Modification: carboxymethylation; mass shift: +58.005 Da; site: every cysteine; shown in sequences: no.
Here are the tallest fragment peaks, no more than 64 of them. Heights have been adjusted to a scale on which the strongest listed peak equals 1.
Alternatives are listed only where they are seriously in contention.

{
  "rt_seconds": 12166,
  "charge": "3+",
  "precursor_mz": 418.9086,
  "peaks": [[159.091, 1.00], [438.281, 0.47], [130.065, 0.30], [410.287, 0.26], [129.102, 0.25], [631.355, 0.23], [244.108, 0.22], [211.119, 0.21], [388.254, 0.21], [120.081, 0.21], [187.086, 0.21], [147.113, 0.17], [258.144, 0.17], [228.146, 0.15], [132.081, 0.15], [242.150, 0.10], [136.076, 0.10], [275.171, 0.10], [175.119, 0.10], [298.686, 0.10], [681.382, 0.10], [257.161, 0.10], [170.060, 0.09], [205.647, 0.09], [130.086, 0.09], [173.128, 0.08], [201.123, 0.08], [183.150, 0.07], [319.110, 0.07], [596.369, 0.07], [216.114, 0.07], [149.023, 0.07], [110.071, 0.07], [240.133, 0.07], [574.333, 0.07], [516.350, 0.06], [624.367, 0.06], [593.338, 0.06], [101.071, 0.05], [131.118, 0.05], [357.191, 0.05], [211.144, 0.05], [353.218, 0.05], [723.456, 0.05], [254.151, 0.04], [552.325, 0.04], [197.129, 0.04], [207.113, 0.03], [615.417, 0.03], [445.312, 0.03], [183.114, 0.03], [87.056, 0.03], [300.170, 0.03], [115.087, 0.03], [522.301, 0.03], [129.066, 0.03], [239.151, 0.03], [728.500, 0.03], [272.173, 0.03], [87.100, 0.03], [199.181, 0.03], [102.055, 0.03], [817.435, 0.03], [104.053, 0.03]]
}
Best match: ARPLWGWLQK, probability 99%
PTMs: none; Error: +0.5 ppm; Share of listed intensity explained: 63%; Protein: Reticulon 4 receptor (RTN4R, A0A2R8MN19); Protein positions: 270-279; Observed mass: 1253.704 Da; Order not shown by the fragments: A1-R2, P3-L4
Annotated peaks: 101.071 Imm-Q | 129.102 y1-18 | 130.086 y1-17 | 147.113 y1 | 159.091 Imm-W | 183.150 int. PL-28 | 211.119 b2-17 | 211.144 int. PL | 216.114 int. WG-28 | 228.146 b2 | 242.150 int. LQ | 244.108 int. WG | 257.161 y2-18 | 258.144 y2-17 | 272.173 int. LW-28 | 275.171 y2 | 300.170 int. LW | 357.191 int. LWG | 388.254 y3 | 410.287 a4 | 438.281 b4 | 574.333 y4 | 596.369 a5 | 624.367 b5 | 631.355 y5 | 681.382 b6 | 817.435 y6

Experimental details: The study's record names Callithrix jacchus and Mus musculus. Postsynaptic density purified by differential and sucrose gradient centrifugation; reduction, carboxymethylation, desalting, trypsin digestion; nano-LC C18 250 min gradient on Q Exactive HF-X, positive mode, top-10 data-dependent acquisition, label-free quantification. Sample details: health: normal; time: adult; extract: postsynaptic density fraction. The protease used was trypsin. Instrument: Q Exactive HF-X, HCD.